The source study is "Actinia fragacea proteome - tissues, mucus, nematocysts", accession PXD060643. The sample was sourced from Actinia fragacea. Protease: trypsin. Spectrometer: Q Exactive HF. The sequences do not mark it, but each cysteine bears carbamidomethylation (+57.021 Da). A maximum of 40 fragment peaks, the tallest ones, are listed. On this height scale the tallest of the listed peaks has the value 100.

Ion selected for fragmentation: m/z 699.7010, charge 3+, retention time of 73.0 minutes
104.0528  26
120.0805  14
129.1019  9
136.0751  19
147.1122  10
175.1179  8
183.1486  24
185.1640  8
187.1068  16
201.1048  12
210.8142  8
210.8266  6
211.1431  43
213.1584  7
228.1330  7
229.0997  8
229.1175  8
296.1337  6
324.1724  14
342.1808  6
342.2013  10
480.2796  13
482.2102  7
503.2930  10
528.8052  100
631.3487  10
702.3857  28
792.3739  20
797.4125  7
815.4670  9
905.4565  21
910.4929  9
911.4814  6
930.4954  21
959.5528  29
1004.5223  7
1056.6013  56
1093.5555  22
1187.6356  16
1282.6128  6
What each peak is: 175.1179 y1 +R, 503.2930 y4 +SLQ, 631.3487 y5 +Q, 702.3857 y6 +A, 815.4670 y7 +I, 930.4954 y8 +D, 1093.5555 y9 +Y, 296.1337 b3 +TGH, 482.2102 b4 +W, 792.3739 b8, 905.4565 b9 +L, 1004.5223 b10 +V, 1282.6128 b12 +YD, 136.0751 imm(Y)
Peptide matches:
- TGHWPGGVLVYDIAQSLQR 99%
Mods: none | Elemental formula: C95H145N27O27 | Calculated monoisotopic mass: 2096.0803 Da | Error: +0.4 ppm | Bonds covered: 11 of 18 | Order not fixed by the main ion series: T1-H3, P5-V8, S16-Q18